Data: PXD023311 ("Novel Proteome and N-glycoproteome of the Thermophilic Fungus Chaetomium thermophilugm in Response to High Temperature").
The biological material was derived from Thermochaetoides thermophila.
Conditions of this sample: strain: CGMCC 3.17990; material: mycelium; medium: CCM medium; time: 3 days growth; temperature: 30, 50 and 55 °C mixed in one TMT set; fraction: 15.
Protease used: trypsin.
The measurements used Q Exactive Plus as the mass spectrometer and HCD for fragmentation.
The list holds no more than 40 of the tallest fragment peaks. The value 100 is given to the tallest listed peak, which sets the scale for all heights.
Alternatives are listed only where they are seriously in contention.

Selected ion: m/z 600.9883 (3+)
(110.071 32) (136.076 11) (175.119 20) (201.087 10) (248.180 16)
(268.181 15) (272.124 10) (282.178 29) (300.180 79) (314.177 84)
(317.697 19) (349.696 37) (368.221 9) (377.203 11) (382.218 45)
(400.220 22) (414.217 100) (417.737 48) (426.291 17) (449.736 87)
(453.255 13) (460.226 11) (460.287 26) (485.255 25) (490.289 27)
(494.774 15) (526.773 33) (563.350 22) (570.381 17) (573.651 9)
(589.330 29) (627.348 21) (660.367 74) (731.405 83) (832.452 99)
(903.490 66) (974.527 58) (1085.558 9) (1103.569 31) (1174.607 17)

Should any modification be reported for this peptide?
Yes. Modification list: a TMT 6/10/11-plex tag on the N-terminus and oxidation on M1.

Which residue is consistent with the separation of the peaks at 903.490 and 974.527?
The gap is 71.037, which matches alanine (A), residue mass 71.037.

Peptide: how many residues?
Number of residues: 15.

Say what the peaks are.
mz,ion
175.119,y1+
460.287,y4+
589.330,y5+
660.367,y6+
731.405,y7+
832.452,y8+
903.490,y9+
974.527,y10+
1103.569,y11+
1174.607,y12+
377.203,b1+
490.289,b2+
627.348,b3+
314.177,b3++
349.696,b4++
414.217,b5++
449.736,b6++
485.255,b7++
1085.558,y11-H2O+
426.291,b2-CH4SO+
563.350,b3-CH4SO+
526.773,b8-H2O++
201.087,int AE
272.124,int AEA
110.071,immonium H

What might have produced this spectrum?
[TMT6plex]-M[Oxidation]IHAEAATAAETLAR, probability 0.99